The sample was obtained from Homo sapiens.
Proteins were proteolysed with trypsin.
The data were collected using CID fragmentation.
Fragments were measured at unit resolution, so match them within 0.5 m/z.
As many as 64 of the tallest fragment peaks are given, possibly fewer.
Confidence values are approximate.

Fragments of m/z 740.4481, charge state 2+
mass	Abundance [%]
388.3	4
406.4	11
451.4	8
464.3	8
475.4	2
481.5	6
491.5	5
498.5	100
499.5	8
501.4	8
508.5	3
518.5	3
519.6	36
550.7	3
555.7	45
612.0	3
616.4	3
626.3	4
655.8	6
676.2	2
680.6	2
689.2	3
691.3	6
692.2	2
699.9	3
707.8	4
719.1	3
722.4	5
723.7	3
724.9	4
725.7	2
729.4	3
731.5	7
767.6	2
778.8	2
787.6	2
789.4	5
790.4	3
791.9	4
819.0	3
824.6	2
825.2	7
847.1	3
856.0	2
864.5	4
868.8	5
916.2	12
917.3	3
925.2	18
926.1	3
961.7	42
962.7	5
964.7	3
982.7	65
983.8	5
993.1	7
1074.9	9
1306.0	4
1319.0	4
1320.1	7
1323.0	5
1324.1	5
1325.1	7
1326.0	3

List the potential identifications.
{"[+304.2071]-TLPPGPDPLLR": 0.98}

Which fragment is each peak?
y4 498.5, y7 767.6, y9 961.7, y10 1074.9, b1 406.4, b2 519.6, b7 982.7, b10 1306.0, b2-18 501.4, b7-18 964.7, a2 491.5, y4 isotope 499.5, y9 isotope 962.7, b7 isotope 983.8

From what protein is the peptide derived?
Pro-interleukin-16 (IL16, Q14005), residues 933 to 943.

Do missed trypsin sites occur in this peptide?
Zero missed sites.